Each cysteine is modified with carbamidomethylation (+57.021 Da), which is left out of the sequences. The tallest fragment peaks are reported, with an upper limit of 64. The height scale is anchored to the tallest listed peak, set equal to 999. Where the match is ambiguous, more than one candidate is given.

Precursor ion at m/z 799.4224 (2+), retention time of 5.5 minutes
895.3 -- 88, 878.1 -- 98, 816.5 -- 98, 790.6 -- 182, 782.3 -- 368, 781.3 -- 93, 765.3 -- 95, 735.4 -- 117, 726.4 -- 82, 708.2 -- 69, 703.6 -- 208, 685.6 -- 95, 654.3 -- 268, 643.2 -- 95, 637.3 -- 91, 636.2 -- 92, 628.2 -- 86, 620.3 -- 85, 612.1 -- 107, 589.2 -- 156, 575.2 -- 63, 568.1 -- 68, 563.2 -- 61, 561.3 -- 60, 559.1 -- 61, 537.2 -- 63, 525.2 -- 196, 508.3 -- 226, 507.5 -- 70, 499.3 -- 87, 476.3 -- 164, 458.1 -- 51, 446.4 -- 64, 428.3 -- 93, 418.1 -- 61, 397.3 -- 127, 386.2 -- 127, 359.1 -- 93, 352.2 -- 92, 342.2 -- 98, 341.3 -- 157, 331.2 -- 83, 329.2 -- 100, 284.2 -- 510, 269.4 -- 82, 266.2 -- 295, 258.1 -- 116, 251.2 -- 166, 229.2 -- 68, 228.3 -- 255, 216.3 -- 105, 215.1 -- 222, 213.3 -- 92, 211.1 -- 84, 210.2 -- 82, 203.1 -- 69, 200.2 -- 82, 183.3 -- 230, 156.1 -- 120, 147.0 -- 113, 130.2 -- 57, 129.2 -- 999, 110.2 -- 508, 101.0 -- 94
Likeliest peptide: KVMSQEIQEQLHK
Estimated probability: 99%
Mods: none
Chemical formula: C68H116N20O22S
Theoretical neutral mass: 1596.8294 Da
Mass error: +0.5 ppm
Explained intensity: 59%
Cleavages seen: 11 of 12
Order not shown by the fragments: Q5-E6
Assignments:
895.3 -- 88 <y7>, 878.1 -- 98 <n/a>, 816.5 -- 98 <b7>, 790.6 -- 182 <prec-H2O++>, 782.3 -- 368 <y6>, 781.3 -- 93 <n/a>, 765.3 -- 95 <n/a>, 735.4 -- 117 <y12++>, 726.4 -- 82 <n/a>, 708.2 -- 69 <n/a>, 703.6 -- 208 <n/a>, 685.6 -- 95 <n/a>, 654.3 -- 268 <y5>, 643.2 -- 95 <n/a>, 637.3 -- 91 <n/a>, 636.2 -- 92 <n/a>, 628.2 -- 86 <n/a>, 620.3 -- 85 <y10++>, 612.1 -- 107 <n/a>, 589.2 -- 156 <n/a>, 575.2 -- 63 <n/a>, 568.1 -- 68 <n/a>, 563.2 -- 61 <n/a>, 561.3 -- 60 <n/a>, 559.1 -- 61 <n/a>, 537.2 -- 63 <n/a>, 525.2 -- 196 <y4>, 508.3 -- 226 <y4-NH3>, 507.5 -- 70 <y4-H2O>, 499.3 -- 87 <n/a>, 476.3 -- 164 <n/a>, 458.1 -- 51 <n/a>, 446.4 -- 64 <b4>, 428.3 -- 93 <b4-H2O>, 418.1 -- 61 <a4>, 397.3 -- 127 <y3>, 386.2 -- 127 <n/a>, 359.1 -- 93 <b3>, 352.2 -- 92 <n/a>, 342.2 -- 98 <n/a>, 341.3 -- 157 <b3-H2O>, 331.2 -- 83 <a3>, 329.2 -- 100 <n/a>, 284.2 -- 510 <y2>, 269.4 -- 82 <n/a>, 266.2 -- 295 <y2-H2O>, 258.1 -- 116 <n/a>, 251.2 -- 166 <n/a>, 229.2 -- 68 <n/a>, 228.3 -- 255 <b2>, 216.3 -- 105 <n/a>, 215.1 -- 222 <n/a>, 213.3 -- 92 <n/a>, 211.1 -- 84 <b2-NH3>, 210.2 -- 82 <b2-H2O>, 203.1 -- 69 <n/a>, 200.2 -- 82 <a2>, 183.3 -- 230 <n/a>, 156.1 -- 120 <n/a>, 147.0 -- 113 <y1>, 130.2 -- 57 <n/a>, 129.2 -- 999 <y1-H2O>, 110.2 -- 508 <imm(H)>, 101.0 -- 94 <a1>

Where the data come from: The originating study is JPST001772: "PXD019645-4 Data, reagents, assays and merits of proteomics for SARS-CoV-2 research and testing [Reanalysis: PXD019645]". Proteolysis: trypsin. Note that the instrument was Orbitrap Fusion Lumos. Fragment masses are of low resolution, good to about 0.5 m/z.